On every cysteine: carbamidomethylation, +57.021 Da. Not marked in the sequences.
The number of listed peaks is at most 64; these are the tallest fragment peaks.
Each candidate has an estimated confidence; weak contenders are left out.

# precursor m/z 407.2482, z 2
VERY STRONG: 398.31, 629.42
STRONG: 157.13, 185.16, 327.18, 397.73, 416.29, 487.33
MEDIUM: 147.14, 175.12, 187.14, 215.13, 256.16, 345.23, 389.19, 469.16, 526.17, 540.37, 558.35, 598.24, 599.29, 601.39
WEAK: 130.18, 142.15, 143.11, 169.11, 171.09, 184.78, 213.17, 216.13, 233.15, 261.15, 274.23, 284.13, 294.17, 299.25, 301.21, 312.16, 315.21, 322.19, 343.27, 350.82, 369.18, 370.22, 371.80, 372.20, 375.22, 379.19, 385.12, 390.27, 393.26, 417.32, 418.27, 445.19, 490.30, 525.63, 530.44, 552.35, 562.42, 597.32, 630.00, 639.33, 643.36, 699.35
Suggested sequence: ALAAAAAVR
Posterior probability: 99%
Mods: none; Chemical formula: C35H64N12O10; Mass error: -6.1 ppm; Intensity explained: 48%; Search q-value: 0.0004; Source protein: TOG domain-containing protein (AB1Y20_001981, A0AB34J849); Residues: 1163-1171; Protein's organism: Prymnesium parvum; Measured neutral mass: 812.482 Da; Order not fixed by the main ion series: none
Peak annotations:
m/z 157.13: a2
m/z 175.12: y1
m/z 185.16: b2
m/z 256.16: b3
m/z 274.23: y2
m/z 299.25: a4
m/z 315.21: y7^2
m/z 327.18: b4
m/z 345.23: y3
m/z 370.22: a5
m/z 371.80: y8^2
m/z 416.29: y4
m/z 417.32: y4 M+1
m/z 469.16: b6
m/z 487.33: y5
m/z 540.37: b7
m/z 558.35: y6
m/z 629.42: y7
m/z 639.33: b8

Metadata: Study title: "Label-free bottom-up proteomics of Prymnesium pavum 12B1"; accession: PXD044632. Sample organism: Prymnesium parvum. The sample: strain: 12B1; material: lyophilized cell pellet; extract: tryptic peptides (urea/SDS lysate). Proteolysis: trypsin. Instrument and fragmentation method: Orbitrap Fusion, CID. Low-resolution MS/MS; allow 0.5 m/z on fragment masses.